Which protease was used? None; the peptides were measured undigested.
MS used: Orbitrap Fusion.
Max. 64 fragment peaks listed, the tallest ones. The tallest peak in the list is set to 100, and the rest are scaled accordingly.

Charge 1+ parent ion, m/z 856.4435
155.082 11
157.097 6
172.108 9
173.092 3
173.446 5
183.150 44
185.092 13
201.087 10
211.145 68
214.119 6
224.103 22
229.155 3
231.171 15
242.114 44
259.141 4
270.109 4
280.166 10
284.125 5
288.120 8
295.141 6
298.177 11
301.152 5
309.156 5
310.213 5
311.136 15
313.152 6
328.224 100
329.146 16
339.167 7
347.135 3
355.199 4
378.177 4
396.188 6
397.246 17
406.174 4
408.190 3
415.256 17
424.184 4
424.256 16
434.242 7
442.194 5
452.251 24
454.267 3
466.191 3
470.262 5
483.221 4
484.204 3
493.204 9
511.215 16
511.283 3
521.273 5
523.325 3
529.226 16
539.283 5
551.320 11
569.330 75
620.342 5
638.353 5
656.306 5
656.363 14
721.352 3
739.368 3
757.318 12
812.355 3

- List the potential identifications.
  AESPGSPLV
Conf.: 0.99

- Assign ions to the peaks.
  * 155.08 = int. PG
* 157.10 = int. SP-CO
* 173.09 = a(2)
* 183.15 = int. PL-CO
* 185.09 = int. SP
* 201.09 = b(2)
* 211.15 = int. PL
* 224.10 = int. SPG-H2O
* 231.17 = y(2)
* 242.11 = int. SPG
* 280.17 = int. SPL-H2O
* 288.12 = b(3)
* 298.18 = int. SPL
* 310.21 = y(3)-H2O
* 328.22 = y(3)
* 329.15 = int. SPGS
* 339.17 = int. PGSP
* 355.20 = int. GSPL
* 397.25 = y(4)-H2O
* 415.26 = y(4)
* 424.18 = b(5)-H2O
* 442.19 = b(5)
* 452.25 = int. PGSPL
* 454.27 = y(5)-H2O
* 511.22 = b(6)-H2O
* 529.23 = b(6)
* 551.32 = y(6)-H2O
* 569.33 = y(6)
* 638.35 = y(7)-H2O
* 656.36 = y(7)
* 721.35 = b(8)-H2O
* 739.37 = b(8)

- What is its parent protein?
  Krueppel-like factor 11 (KLF11, O14901), residues 498 to 506.

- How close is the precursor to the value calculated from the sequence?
  The calculated m/z comes out at 856.4411, for an error of +2.8 ppm.